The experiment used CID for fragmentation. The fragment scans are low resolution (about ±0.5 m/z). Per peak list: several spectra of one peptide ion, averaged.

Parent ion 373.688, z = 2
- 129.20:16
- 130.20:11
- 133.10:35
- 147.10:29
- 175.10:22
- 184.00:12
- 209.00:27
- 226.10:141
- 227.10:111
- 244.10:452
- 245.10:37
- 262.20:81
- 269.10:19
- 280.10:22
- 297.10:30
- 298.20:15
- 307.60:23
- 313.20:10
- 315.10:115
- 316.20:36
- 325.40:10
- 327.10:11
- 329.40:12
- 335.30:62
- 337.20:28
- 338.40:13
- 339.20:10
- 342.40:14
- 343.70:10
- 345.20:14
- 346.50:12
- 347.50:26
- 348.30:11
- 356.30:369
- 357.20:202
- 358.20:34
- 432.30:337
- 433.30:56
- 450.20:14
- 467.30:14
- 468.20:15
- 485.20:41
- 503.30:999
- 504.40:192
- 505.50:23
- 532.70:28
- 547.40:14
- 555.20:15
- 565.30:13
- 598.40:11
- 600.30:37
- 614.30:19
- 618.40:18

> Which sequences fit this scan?
DQAGIDK
Estimated confidence: firm, 99%

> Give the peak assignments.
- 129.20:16 ?
- 130.20:11 ?
- 133.10:35 ?
- 147.10:29 y1
- 175.10:22 ?
- 184.00:12 ?
- 209.00:27 ?
- 226.10:141 b2-H2O
- 227.10:111 ?
- 244.10:452 b2
- 245.10:37 ?
- 262.20:81 y2
- 269.10:19 ?
- 280.10:22 ?
- 297.10:30 b3-H2O
- 298.20:15 ?
- 307.60:23 ?
- 313.20:10 ?
- 315.10:115 b3
- 316.20:36 ?
- 325.40:10 ?
- 327.10:11 ?
- 329.40:12 ?
- 335.30:62 ?
- 337.20:28 ?
- 338.40:13 ?
- 339.20:10 ?
- 342.40:14 ?
- 343.70:10 ?
- 345.20:14 ?
- 346.50:12 ?
- 347.50:26 ?
- 348.30:11 ?
- 356.30:369 ?
- 357.20:202 ?
- 358.20:34 ?
- 432.30:337 y4
- 433.30:56 y4 13C
- 450.20:14 ?
- 467.30:14 ?
- 468.20:15 ?
- 485.20:41 b5
- 503.30:999 y5
- 504.40:192 y5 13C
- 505.50:23 ?
- 532.70:28 ?
- 547.40:14 ?
- 555.20:15 ?
- 565.30:13 ?
- 598.40:11 ?
- 600.30:37 b6
- 614.30:19 ?
- 618.40:18 ?

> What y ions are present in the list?
y1, y2, y4 and y5.